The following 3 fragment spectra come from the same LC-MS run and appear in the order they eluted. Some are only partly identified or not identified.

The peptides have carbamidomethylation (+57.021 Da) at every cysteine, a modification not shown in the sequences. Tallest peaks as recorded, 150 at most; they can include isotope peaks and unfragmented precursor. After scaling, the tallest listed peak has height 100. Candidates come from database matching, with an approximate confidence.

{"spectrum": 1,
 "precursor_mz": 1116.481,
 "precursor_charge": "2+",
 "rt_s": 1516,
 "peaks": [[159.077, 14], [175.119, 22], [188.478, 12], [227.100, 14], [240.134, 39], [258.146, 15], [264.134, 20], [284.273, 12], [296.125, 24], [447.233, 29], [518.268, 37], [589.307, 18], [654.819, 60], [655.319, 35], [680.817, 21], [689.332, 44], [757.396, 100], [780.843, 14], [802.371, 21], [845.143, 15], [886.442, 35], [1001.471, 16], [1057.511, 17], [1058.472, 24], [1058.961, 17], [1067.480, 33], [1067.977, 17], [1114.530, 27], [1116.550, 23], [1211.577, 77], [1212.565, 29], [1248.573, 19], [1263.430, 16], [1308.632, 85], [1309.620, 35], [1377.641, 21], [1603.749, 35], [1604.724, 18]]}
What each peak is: 175.119 y1 +R, 447.233 y4 +SGQ, 518.268 y5 +A, 589.307 y6 +A, 757.396 y8 +PA, 886.442 y9 +E, 1057.511 y11 +GN, 1114.530 y12 +G, 1211.577 y13 +P, 1308.632 y14 +P, 654.819 y14^2+, 159.077 b2 +AS, 258.146 b3 +V, 1377.641 y15-98, 689.332 y15-98^2+, 1603.749 y17-98, 802.371 y17-98^2+, 240.134 b3-18, 1067.480 p-98^2+, 655.319 y14^2+ iso1, 1067.977 p-98^2+ iso1
Interpretation: ASVASDPES[Phospho]PPGGNEPAAASGQR (prob. 0.99)
Mods: phosphorylation on S9 | Calculated mass: 2230.9492 Da | From protein: mRNA cap guanine-N(7) methyltransferase (Rnmt, Q9D0L8)

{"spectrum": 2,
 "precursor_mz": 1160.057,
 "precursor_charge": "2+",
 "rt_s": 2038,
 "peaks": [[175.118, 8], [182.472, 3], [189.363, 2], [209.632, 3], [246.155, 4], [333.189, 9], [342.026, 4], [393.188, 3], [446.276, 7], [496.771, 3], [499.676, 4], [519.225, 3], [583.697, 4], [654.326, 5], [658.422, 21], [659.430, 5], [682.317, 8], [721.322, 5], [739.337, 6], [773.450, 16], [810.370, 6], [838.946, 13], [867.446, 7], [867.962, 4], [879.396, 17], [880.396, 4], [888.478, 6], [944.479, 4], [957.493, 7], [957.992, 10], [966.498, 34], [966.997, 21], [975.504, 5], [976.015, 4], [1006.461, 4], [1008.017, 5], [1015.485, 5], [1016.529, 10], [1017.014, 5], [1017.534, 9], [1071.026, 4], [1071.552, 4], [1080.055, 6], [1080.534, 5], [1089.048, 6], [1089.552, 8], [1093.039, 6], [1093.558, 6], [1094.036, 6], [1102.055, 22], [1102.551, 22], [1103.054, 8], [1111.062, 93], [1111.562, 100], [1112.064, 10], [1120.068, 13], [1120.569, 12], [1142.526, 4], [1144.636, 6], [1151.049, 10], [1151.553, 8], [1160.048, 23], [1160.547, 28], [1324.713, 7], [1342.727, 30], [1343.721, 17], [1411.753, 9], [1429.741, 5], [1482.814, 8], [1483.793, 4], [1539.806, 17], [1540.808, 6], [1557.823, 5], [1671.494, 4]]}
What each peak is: 175.118 y1 +R, 246.155 y2 +A, 333.189 y3 +S, 446.276 y4 +I, 658.422 y6 +LV, 773.450 y7 +D, 888.478 y8 +D, 1016.529 y9 +Q, 1144.636 y10 +K, 1342.727 y12 +PT, 1015.485 y19^2+, 682.317 b7, 739.337 b8 +G, 810.370 b9 +A, 1324.713 y12-18, 1411.753 y13-98, 1539.806 y15-98, 838.946 y16-98^2+, 867.446 y17-98^2+, 966.498 y19-98^2+, 1017.014 y20-98^2+, 721.322 b8-18, 879.396 b10-98, 1111.062 p-98^2+, 1151.049 p-18^2+, 1160.048 p^2+, 393.188 internal-PTGH, 659.430 y6 iso1, 880.396 b10-98 iso1, 966.997 y19-98^2+ iso1, 1017.534 y9 iso1, 1111.562 p-98^2+ iso1, 1112.064 p-98^2+ iso2, 1151.553 p-18^2+ iso1, 1160.547 p^2+ iso1, 1343.721 y12 iso1, 1540.808 y15-98 iso1
Interpretation: TSTPTGHGAS[Phospho]PTKQDDLVISAR (prob. 0.99)
Mods: phosphorylation on S10 | Calculated mass: 2318.0904 Da | From protein: Diacylglycerol lipase-alpha (Dagla, Q6WQJ1)

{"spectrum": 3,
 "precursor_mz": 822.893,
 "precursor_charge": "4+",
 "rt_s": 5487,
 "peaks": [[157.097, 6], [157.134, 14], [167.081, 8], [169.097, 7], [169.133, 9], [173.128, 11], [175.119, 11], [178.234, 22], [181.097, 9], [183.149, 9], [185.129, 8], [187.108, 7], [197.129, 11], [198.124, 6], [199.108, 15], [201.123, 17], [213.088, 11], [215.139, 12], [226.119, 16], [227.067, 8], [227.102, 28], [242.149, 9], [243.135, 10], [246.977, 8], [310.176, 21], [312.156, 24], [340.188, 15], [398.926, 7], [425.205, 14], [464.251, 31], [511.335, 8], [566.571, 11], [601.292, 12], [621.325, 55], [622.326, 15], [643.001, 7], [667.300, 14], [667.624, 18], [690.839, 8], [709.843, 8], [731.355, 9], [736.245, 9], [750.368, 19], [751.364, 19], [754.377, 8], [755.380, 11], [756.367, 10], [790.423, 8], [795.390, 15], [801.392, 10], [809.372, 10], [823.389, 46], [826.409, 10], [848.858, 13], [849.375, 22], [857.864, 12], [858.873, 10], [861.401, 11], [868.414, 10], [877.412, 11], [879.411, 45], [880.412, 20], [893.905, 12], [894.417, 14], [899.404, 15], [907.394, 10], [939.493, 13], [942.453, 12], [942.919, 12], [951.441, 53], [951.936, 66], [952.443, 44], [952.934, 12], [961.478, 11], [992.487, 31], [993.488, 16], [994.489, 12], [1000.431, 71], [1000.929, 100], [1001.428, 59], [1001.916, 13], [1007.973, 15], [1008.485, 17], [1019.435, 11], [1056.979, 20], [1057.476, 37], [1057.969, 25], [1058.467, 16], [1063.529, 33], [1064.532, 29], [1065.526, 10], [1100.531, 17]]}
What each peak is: 310.176 y2 +YK, 425.205 y3 +D, 621.325 y5 +PV, 750.368 y6 +E, 879.411 y7 +E, 992.487 y8 +L, 1063.529 y9 +A, 201.123 b2 +VT, 709.843 b12^2+, 857.864 b14^2+ +ES[Phospho], 907.394 b15^2+ +V, 942.919 b16^2+ +A, 1000.431 b17^2+ +D, 1056.979 b18^2+ +L, 861.401 y7-18, 312.156 b3-17, 848.858 b14-18^2+, 951.441 b17-98^2+, 1007.973 b18-98^2+, 173.128 a2, 157.134 internal-LA-28, 169.133 internal-PV-28, 185.129 internal-LA, 197.129 internal-PV, 199.108 internal-EP-28, 215.139 internal-LE-28, 227.102 internal-EP, 243.135 internal-LE, 622.326 y5 iso1, 880.412 y7 iso1, 951.936 b17-98^2+ iso1, 952.443 b17-98^2+ iso2, 993.488 y8 iso1, 994.489 y8 iso2, 1000.929 b17^2+ iso1, 1001.428 b17^2+ iso2, 1057.476 b18^2+ iso1, 1057.969 b18^2+ iso2, 1058.467 b18^2+ iso3, 1064.532 y9 iso1, 1065.526 y9 iso2
Interpretation: VTQREHSNEHVTES[Phospho]VADLLALEEPVDYK (prob. 0.55); alternatively VTQREHS[Phospho]NEHVTESVADLLALEEPVDYK (prob. 0.30); alternatively VTQREHSNEHVT[Phospho]ESVADLLALEEPVDYK (prob. 0.15)
Positional isomers that this scan does not fully resolve.
From protein: Sodium-dependent neutral amino acid transporter SLC6A17 (Slc6a17, Q8BJI1)

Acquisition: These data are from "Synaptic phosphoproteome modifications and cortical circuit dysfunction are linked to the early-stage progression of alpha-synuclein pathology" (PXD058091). This sample is of Mus musculus origin. Proteolysis: trypsin. Data were collected with HCD fragmentation on Orbitrap Fusion Lumos.